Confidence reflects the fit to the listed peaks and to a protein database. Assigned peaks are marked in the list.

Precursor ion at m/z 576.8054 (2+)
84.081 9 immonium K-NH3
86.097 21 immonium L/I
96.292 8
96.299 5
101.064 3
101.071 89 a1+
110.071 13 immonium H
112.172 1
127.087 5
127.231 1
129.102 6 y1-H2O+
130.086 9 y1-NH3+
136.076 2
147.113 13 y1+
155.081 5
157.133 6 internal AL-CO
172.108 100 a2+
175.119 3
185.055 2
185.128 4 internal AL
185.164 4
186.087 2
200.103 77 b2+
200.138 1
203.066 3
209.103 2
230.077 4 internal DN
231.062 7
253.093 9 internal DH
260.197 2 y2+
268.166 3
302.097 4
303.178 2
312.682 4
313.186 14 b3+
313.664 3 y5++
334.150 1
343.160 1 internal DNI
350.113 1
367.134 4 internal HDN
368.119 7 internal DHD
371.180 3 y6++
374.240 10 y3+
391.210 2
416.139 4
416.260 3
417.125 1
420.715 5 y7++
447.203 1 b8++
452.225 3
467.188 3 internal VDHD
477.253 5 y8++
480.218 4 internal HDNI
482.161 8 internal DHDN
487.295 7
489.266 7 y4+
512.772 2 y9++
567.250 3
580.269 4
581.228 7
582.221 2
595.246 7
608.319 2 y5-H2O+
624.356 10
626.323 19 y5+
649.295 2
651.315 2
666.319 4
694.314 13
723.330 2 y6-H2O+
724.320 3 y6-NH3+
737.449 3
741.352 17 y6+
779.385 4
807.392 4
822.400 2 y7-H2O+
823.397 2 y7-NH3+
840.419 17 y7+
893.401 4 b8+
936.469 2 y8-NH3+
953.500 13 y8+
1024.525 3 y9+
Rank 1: (cam)-AALVDHDNIK, 85%
Mods: carbamidomethylation on the N-terminus; Mass error: +2.4 ppm; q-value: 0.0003; From protein: Osmotically-inducible protein Y (osmY, P0AFH8); Precursor neutral mass: 1151.596 Da

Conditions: The sample was prepared from Escherichia coli. enzyme=trypsin. Measured on Q Exactive (HCD).